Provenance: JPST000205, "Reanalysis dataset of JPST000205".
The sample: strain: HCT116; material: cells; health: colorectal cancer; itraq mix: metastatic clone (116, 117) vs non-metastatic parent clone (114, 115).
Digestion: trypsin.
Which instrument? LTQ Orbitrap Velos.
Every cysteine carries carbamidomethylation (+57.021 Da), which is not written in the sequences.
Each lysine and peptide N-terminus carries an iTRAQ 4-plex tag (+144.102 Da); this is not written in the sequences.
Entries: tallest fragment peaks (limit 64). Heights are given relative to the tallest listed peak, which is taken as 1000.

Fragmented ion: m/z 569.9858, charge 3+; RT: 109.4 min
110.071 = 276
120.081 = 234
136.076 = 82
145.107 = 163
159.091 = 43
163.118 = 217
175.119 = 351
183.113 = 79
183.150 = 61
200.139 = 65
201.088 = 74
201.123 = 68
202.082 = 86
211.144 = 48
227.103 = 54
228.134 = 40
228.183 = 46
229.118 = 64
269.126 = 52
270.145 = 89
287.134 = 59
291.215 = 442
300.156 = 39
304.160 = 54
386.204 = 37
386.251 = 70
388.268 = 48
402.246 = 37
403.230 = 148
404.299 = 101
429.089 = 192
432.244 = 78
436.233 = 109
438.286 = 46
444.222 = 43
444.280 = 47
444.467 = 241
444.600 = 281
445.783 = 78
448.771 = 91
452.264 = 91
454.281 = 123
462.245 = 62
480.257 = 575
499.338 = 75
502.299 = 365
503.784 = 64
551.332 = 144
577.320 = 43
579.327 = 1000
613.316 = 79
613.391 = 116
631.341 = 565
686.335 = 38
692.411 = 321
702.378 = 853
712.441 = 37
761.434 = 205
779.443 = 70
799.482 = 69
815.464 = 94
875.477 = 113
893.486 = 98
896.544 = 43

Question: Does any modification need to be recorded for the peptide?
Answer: None.

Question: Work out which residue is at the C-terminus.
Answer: Arginine [R].

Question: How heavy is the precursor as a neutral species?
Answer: 1706.936 Da, which is the difference m/z − 1.00728 multiplied by 3.

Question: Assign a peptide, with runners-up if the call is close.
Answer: STFVLSNLAEVVER (confidence 0.99)

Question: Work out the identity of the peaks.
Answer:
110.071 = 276 unassigned
120.081 = 234 immonium F
136.076 = 82 unassigned
145.107 = 163 unassigned
159.091 = 43 unassigned
163.118 = 217 unassigned
175.119 = 351 y1+
183.113 = 79 internal LS-H2O
183.150 = 61 unassigned
200.139 = 65 internal NL-CO
201.088 = 74 internal AE
201.123 = 68 internal LS
202.082 = 86 internal SN
211.144 = 48 unassigned
227.103 = 54 unassigned
228.134 = 40 internal NL
228.183 = 46 unassigned
229.118 = 64 internal EV
269.126 = 52 unassigned
270.145 = 89 unassigned
287.134 = 59 y2-NH3+
291.215 = 442 unassigned
300.156 = 39 internal AEV
304.160 = 54 y2+
386.204 = 37 y3-NH3+
386.251 = 70 unassigned
388.268 = 48 unassigned
402.246 = 37 unassigned
403.230 = 148 y3+
404.299 = 101 unassigned
429.089 = 192 unassigned
432.244 = 78 unassigned
436.233 = 109 unassigned
438.286 = 46 unassigned
444.222 = 43 unassigned
444.280 = 47 unassigned
444.467 = 241 unassigned
444.600 = 281 unassigned
445.783 = 78 unassigned
448.771 = 91 unassigned
452.264 = 91 a3+
454.281 = 123 unassigned
462.245 = 62 b3-H2O+
480.257 = 575 b3+
499.338 = 75 unassigned
502.299 = 365 y4+
503.784 = 64 unassigned
551.332 = 144 a4+
577.320 = 43 unassigned
579.327 = 1000 b4+
613.316 = 79 unassigned
613.391 = 116 unassigned
631.341 = 565 y5+
686.335 = 38 unassigned
692.411 = 321 b5+
702.378 = 853 y6+
712.441 = 37 unassigned
761.434 = 205 b6-H2O+
779.443 = 70 b6+
799.482 = 69 unassigned
815.464 = 94 y7+
875.477 = 113 b7-H2O+
893.486 = 98 b7+
896.544 = 43 unassigned

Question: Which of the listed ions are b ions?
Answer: b3, b4, b5, b6 and b7.